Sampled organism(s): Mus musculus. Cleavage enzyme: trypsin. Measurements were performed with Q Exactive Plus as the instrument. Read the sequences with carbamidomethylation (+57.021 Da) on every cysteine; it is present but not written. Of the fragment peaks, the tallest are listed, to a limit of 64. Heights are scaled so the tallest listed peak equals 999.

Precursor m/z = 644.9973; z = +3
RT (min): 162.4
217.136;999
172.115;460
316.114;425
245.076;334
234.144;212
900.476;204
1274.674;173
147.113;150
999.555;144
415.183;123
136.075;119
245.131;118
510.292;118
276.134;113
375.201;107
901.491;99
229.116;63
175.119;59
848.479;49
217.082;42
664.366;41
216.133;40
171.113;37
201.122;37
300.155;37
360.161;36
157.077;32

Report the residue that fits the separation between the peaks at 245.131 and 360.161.
Delta = 115.030; match: aspartate (D) (residue mass 115.027).

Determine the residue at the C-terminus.
K = lysine.

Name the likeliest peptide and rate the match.
MLDEAVFQVFKDYISK, high

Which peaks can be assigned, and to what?
y1 147.113, y2 234.144, y4 510.292, y7 900.476, y8 999.555, y10 1274.674, b2 245.131, b3 360.161, y2-H2O 216.133, a2 217.136, int AV 171.113, int IS 201.122, int DE-CO 217.082, int LD 229.116, int DE 245.076, int FQ 276.134, int EAV 300.155, int DEA 316.114, int VFQ 375.201, int DEAV 415.183, immonium Y 136.075

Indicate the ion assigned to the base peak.
That's a2 at m/z 217.136, in other words the first 2 residues (ML), charge 1+, minus CO.

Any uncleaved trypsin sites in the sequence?
Uncut after K11; total 1.

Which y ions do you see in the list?
y1, y2, y4, y7, y8 and y10.

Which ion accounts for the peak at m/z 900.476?
It is y7 at m/z 900.476: the last 7 residues (FKDYISK), charge 1+.